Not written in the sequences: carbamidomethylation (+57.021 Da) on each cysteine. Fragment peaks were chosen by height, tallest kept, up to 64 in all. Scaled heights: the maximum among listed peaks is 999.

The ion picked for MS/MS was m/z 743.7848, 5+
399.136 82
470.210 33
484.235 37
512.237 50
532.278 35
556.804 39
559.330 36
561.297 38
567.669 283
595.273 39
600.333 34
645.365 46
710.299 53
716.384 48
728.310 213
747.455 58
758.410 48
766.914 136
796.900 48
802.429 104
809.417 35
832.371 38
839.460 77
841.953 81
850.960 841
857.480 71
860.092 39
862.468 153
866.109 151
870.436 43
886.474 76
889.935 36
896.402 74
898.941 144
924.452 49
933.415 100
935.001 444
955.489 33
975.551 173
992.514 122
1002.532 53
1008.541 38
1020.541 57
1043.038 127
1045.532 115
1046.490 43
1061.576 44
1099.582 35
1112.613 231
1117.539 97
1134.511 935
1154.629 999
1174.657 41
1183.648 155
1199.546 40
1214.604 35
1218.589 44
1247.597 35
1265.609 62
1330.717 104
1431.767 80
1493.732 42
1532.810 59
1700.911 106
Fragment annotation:
862.468: y8
975.551: y9 +L
1112.613: y10 +H
556.804: y10++
1183.648: y11 +A
1330.717: y12 +F
1431.767: y13 +T
716.384: y13++
1532.810: y14 +T
766.914: y14++
802.429: y15++ +A
1700.911: y16 +P
850.960: y16++
886.474: y17++ +A
935.001: y18++ +P
992.514: y19++ +D
1043.038: y20++ +T
1099.582: y21++ +L
1214.604: y23++ +DD
866.109: y25+++ +PA
758.410: b8
857.480: b9 +V
1020.541: b10 +Y
841.953: y16-H2O++
839.460: b9-H2O
1002.532: b10-H2O
512.237: internal PADDL
Leading candidate: GSITSIQAVYVPADDLTDPAPATTFAHLDATTVLSR
Confidence: good, 95%
Molecular formula: C164H260N42O56 | Monoisotopic mass: 3713.8788 Da | Matched intensity: 47% | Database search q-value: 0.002 | Protein: ATP synthase subunit beta, chloroplastic (atpB, P19366) | Protein positions: 319-354 | Taxon: Arabidopsis thaliana | Order not shown by the fragments: G1-A8, P12-A13, D29-R36

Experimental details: Biological source: Arabidopsis thaliana. Sample details: strain: Col-0; time: 2.5 weeks growth; medium: soil, 16 hour photoperiod. The digesting enzyme was trypsin. Which instrument? Q Exactive.